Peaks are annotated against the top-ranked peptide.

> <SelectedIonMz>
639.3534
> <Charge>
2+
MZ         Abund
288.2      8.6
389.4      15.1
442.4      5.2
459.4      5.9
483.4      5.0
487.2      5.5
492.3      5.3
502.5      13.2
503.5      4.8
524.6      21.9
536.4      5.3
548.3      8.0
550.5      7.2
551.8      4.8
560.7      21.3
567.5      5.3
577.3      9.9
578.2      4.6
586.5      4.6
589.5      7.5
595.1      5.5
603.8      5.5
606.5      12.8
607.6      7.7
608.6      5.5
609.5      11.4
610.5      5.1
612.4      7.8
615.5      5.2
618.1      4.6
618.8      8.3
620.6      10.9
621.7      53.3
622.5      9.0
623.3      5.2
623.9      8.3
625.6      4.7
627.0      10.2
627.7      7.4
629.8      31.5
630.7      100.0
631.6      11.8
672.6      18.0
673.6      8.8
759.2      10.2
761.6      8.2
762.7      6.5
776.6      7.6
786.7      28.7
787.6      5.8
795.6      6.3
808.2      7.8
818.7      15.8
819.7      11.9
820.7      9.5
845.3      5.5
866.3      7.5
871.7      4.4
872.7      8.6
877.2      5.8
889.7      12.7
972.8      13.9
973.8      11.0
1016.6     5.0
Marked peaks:
389.4 → y3 +TIR
502.5 → y4 +L
615.5 → y5 +L
672.6 → y6 +G
786.7 → y7 +N
972.8 → y8 +W
560.7 → y9²⁺ +F
492.3 → b4
606.5 → b5 +N
776.6 → b7 +GL
889.7 → b8 +L
589.5 → b5-NH3
872.7 → b8-NH3
288.2 → b3-H2O or y2
630.7 → parent-H2O²⁺
503.5 → y4 13C
673.6 → y6 13C
787.6 → y7 13C
973.8 → y8 13C
Shortlist:
1) ASFWNGLLTIR: 0.99
Mods: none
Formula: C60H92N16O15
Precursor error: -0.4 ppm
Precursor neutral mass: 1276.692 Da
Residues whose order the peaks leave open: A1-S2, T9-R11

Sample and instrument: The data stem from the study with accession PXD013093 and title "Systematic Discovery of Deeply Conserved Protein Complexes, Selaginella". Sample origin: Selaginella moellendorffii. Conditions of this sample: run type: fraction series; material: green tissue; extract: native protein extract, size exclusion chromatography; fraction: SEC fraction 05. Proteins were subjected to digestion with trypsin. Spectra from Orbitrap Fusion Lumos. The fragment scans are low resolution (about ±0.5 m/z).